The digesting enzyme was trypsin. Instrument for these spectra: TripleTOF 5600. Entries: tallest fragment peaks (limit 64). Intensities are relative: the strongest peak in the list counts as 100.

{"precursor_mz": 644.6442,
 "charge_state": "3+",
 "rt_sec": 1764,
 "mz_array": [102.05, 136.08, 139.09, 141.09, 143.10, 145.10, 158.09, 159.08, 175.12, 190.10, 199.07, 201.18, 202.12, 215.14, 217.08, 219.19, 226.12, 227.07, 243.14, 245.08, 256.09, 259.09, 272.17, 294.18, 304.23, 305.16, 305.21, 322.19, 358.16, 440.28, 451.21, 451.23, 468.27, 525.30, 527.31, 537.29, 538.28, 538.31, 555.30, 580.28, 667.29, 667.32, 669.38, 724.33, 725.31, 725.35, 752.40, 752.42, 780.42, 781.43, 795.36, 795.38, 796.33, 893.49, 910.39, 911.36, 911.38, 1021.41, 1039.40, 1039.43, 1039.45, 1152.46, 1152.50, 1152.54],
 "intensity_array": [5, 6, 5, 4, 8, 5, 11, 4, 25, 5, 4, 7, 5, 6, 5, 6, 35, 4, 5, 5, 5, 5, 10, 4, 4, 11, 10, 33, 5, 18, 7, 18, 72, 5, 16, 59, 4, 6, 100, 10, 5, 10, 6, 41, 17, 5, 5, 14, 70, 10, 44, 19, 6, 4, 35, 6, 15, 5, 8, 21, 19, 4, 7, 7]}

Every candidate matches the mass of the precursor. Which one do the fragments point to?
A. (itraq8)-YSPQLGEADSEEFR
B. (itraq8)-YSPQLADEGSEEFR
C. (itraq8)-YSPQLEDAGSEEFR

Answer: C
Matching the b and y ions to the spectrum gives 12 for A, 13 for B and 15 for C.

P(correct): 0.99
What each peak is:
b2 555.30
b1 468.27
b4 780.42
b2-18 537.29
y7 795.36
y6 724.33
y3(2+) 226.12
y8 910.39
y2 322.19
y1 175.12
y9 1039.43
y3 451.23
a1 440.28
a2 527.31
a4 752.42
y2-17 305.16
y1-17 158.09
y4 580.28
y10 1152.50
immonium Y 136.08
internal LE-28 215.14
y5 667.29
internal LED 358.16
internal LE 243.14
y9-18 1021.41
internal ED 245.08
internal SE 217.08
immonium E 102.05
b5 893.49